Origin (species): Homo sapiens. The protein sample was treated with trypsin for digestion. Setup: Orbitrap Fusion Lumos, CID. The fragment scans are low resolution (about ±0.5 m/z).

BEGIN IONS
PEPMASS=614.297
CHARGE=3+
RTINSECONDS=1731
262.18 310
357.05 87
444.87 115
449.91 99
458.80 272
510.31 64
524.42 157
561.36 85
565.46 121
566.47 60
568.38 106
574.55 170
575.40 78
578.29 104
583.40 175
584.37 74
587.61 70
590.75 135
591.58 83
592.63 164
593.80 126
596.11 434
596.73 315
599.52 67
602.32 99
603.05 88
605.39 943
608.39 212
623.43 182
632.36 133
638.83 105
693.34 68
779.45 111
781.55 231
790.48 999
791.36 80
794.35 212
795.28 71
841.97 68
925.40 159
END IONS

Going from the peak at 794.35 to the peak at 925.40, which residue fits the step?
A difference of 131.05 is observed; it matches methionine (M), residue mass 131.04.

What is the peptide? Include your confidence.
(tmtpro)-SSVNSHMTQSTDSR
Confidence: 99%

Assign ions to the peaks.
{"y2": 262.18, "b6 2+": 458.80, "b7 2+": 524.42, "b3": 578.29, "parent-H2O 3+": 608.39, "y11-H2O 2+": 623.43, "y11 2+": 632.36, "b9 2+": 638.83, "y6": 693.34, "b5": 779.45, "b12-H2O 2+": 781.55, "b12 2+": 790.48, "y7": 794.35, "y7 isotope": 795.28, "y8": 925.40}

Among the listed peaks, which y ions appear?
y2, y6, y7, y8 and y11.

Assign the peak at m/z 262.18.
Ion y2 is the peak at m/z 262.18: the last 2 residues (SR), charge 1+.

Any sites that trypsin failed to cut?
Missed cleavages: none.